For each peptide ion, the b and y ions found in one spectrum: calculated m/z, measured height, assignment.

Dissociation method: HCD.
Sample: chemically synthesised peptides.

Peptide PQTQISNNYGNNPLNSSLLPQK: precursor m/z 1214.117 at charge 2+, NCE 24
147.113  0.01 <y1>
226.119  0.11 <b2>
275.171  0.01 <y2>
327.166  0.05 <b3>
372.224  1.00 <y3>
455.225  0.10 <b4>
485.308  0.16 <y4>
568.309  0.18 <b5>
598.392  0.03 <y5>
655.341  0.04 <b6>
685.424  0.06 <y6>
769.384  0.04 <b7>
772.456  0.08 <y7>
883.427  0.06 <b8>
886.499  0.06 <y8>
999.583  0.01 <y9>
1046.490  0.08 <b9>
1096.636  0.21 <y10>
1101.561  0.05 <y20^2>
1165.590  0.02 <y21^2>
1210.679  0.06 <y11>
1217.555  0.04 <b11>
1324.722  0.02 <y12>
1331.597  0.11 <b12>
1381.743  0.13 <y13>
1541.734  0.02 <b14>
1544.807  0.07 <y14>
1655.777  0.04 <b15>
1658.850  0.04 <y15>
1742.809  0.01 <b16>
1772.893  0.04 <y16>
1829.841  0.01 <b17>
1859.925  0.09 <y17>
1942.925  0.03 <b18>

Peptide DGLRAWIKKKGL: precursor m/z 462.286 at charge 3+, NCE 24
132.102  0.53 <y1>
173.056  0.11 <b2>
189.123  0.17 <y2>
287.208  0.31 <y5^2>
317.218  0.15 <y3>
343.750  0.25 <y6^2>
350.182  0.39 <b6^2>
445.313  0.60 <y4>
472.308  0.09 <y8^2>
513.278  0.11 <b5>
534.819  0.24 <b9^2>
550.359  0.16 <y9^2>
573.408  1.00 <y5>
598.867  0.42 <b10^2>
606.901  0.23 <y10^2>
627.378  0.31 <b11^2>
635.411  0.16 <y11^2>
686.492  0.20 <y6>
699.357  0.54 <b6>
812.441  0.29 <b7>

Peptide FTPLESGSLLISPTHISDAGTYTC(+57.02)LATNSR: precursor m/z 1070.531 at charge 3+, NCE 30
175.119  0.06 <y1>
249.123  0.25 <b2>
376.194  0.08 <y3>
477.242  0.12 <y4>
548.279  0.20 <y5>
588.303  0.07 <b5>
661.363  0.11 <y6>
675.335  0.06 <b6>
821.393  0.24 <y7>
883.910  0.21 <y16^2>
922.441  0.34 <y8>
982.960  0.67 <y18^2>
1026.476  1.00 <y19^2>
1083.018  0.60 <y20^2>
1085.504  0.20 <y9>
1139.560  0.46 <y21^2>
1196.102  0.10 <y22^2>
1239.618  0.21 <y23^2>
1243.574  0.44 <y11>
1268.129  0.43 <y24^2>
1311.645  0.94 <y25^2>
1314.611  0.35 <y12>
1367.176  0.09 <b26^2>
1376.166  0.61 <y26^2>
1429.638  0.10 <y13>
1481.235  0.63 <y28^2>
1516.670  0.52 <y14>

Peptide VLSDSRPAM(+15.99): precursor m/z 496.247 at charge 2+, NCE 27
166.053  0.03 <y1>
213.160  0.27 <b2>
237.090  0.01 <y2>
300.192  0.02 <b3>
334.143  0.03 <y3>
390.171  0.02 <y7^2>
413.725  0.01 <b8^2>
415.219  0.01 <b4>
446.713  0.05 <y8^2>
490.244  0.01 <y4>
577.276  0.15 <y5>
658.352  0.02 <b6>
692.303  0.10 <y6>
779.335  1.00 <y7>
826.442  0.01 <b8>
892.419  0.10 <y8>

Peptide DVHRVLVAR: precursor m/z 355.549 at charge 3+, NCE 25
175.119  0.05 <y1>
215.103  0.03 <b2>
246.156  0.05 <y2>
254.635  0.05 <b4^2>
304.169  0.04 <b5^2>
345.224  0.14 <y3>
352.162  0.01 <b3>
357.243  0.12 <y6^2>
360.711  0.03 <b6^2>
410.245  0.01 <b7^2>
425.772  1.00 <y7^2>
458.309  0.07 <y4>
475.306  0.03 <y8^2>
508.263  0.03 <b4>
557.377  0.03 <y5>
607.331  0.03 <b5>

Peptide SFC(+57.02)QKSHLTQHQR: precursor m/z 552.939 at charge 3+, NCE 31
175.119  0.04 <y1>
235.108  0.13 <b2>
391.717  0.07 <y6^2>
438.195  0.06 <b7^2>
440.236  0.07 <y3>
503.762  0.07 <y8^2>
567.810  0.07 <y9^2>
568.295  0.18 <y4>
631.839  0.16 <y10^2>
669.343  0.36 <y5>
711.855  1.00 <y11^2>
782.427  0.08 <y6>